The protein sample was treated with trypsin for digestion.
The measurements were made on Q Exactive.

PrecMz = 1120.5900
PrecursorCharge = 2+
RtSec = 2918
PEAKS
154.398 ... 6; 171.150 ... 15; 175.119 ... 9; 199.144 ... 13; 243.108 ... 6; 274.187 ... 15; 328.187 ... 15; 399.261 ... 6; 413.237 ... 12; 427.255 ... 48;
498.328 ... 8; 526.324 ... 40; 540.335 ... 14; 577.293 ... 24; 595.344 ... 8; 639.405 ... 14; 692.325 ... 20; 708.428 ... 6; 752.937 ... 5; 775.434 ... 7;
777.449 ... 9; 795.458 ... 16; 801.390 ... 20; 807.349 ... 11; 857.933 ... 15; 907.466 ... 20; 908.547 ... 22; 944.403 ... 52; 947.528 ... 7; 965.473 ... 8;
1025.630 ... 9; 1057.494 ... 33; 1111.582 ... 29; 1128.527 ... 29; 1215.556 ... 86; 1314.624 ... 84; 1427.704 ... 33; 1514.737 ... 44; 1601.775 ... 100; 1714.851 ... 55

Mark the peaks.
171.15 = a2, 175.12 = y1, 199.14 = b2, 274.19 = y2, 328.19 = int. VID, 399.26 = a4, 427.26 = b4, 498.33 = a5, 526.32 = b5, 577.29 = y5, 639.41 = b6, 692.33 = y6, 708.43 = b7-H2O, 795.46 = b8-H2O, 801.39 = y15^2, 807.35 = y7, 857.93 = y16^2, 907.47 = y17^2, 908.55 = b9-H2O, 944.40 = y8, 1025.63 = b10, 1057.49 = y9, 1111.58 = parent-H2O^2, 1128.53 = y10, 1215.56 = y11, 1314.62 = y12, 1427.70 = y13, 1514.74 = y14, 1601.78 = y15, 1714.85 = y16

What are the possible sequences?
VVIDVLSSIVSALHDDSSEVR
Match confidence: confident

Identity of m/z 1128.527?
That's y10 at m/z 1128.527, in other words the last 10 residues (ALHDDSSEVR), charge 1+.

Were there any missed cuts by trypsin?
Missed cleavages: none.